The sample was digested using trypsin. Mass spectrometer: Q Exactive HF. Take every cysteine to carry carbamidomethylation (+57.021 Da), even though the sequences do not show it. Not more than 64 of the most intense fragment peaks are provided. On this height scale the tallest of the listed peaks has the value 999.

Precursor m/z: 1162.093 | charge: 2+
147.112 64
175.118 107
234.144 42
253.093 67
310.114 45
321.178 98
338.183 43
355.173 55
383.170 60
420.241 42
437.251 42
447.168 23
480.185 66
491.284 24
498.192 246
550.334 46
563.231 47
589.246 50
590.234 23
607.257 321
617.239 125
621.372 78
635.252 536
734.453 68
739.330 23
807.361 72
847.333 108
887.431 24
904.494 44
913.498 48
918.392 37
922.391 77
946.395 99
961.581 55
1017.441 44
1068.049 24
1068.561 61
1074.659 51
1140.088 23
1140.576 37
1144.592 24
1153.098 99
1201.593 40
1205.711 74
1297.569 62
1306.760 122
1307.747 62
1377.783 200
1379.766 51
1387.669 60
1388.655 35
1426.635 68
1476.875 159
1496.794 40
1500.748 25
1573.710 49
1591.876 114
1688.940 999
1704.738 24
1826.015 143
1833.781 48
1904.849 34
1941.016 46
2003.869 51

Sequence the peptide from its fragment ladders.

The neutral mass is 2322.171 Da for the 2+ precursor at m/z 1162.093.

y ions in order from the C-terminus, measured from water plus a proton (19.018):
y1 175.118: +156.100 = R
y2 338.183: +163.065 = Y
y3 437.251: +99.068 = V
y4 550.334: +113.083 = L/I
y5 621.372: +71.038 = A
y6 734.453: +113.081 = L/I
y8 961.581: +227.128 = a gap, perhaps A + R, or L/I + N, or Q + V
y9 1074.659: +113.078 = L/I
y10 1205.711: +131.052 = M
y11 1306.760: +101.049 = T
y12 1377.783: +71.023 = A
y14 1591.876: +214.093 = a gap, perhaps D + V
y15 1688.940: +97.064 = P
y16 1826.015: +137.075 = H
From the last y ion to the whole peptide (MH+): 497.16 = a stretch of undetermined residues

b ions in order from the N-terminus, measured from a proton (1.007):
b(n) 383.170: +382.163 = a stretch of undetermined residues
b(n) 498.192: +115.022 = D
b(n) 635.252: +137.060 = H
b(n) 847.333: +212.081 = a gap, perhaps D + P
b(n) 946.395: +99.062 = V
b(n) 1017.441: +71.046 = A

Across the two ladders, b 847.333 to the complement of y 1591.876: 115.02 = D

So far the sequence reads <382.163>DHPDVATML<227.128>LALVYR, with masses in place of the unread parts. Each L may be isoleucine.

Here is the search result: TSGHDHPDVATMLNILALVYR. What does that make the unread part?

382.163 Da is TSGH, whose residues add up to 382.160.
227.128 Da is NI, whose residues add up to 227.127.
Total: 2322.179 Da calculated, 2322.171 Da from the precursor.

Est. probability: 99%
Matched peaks: 175.12 y1, 253.09 internal HD, 310.11 internal GHD, 338.18 y2, 355.17 a4, 383.17 b4, 437.25 y3, 480.19 b5-H2O, 498.19 b5, 550.33 y4, 607.26 a6, 617.24 b6-H2O, 621.37 y5, 635.25 b6, 734.45 y6, 847.33 b8, 887.43 b17 2+, 904.49 y16-H2O 2+, 913.50 y16 2+, 946.40 b9, 961.58 y8, 1017.44 b10, 1068.05 y19 2+, 1074.66 y9, 1153.10 p-H2O 2+, 1205.71 y10, 1306.76 y11, 1377.78 y12, 1476.88 y13, 1591.88 y14, 1688.94 y15, 1826.02 y16, 1941.02 y17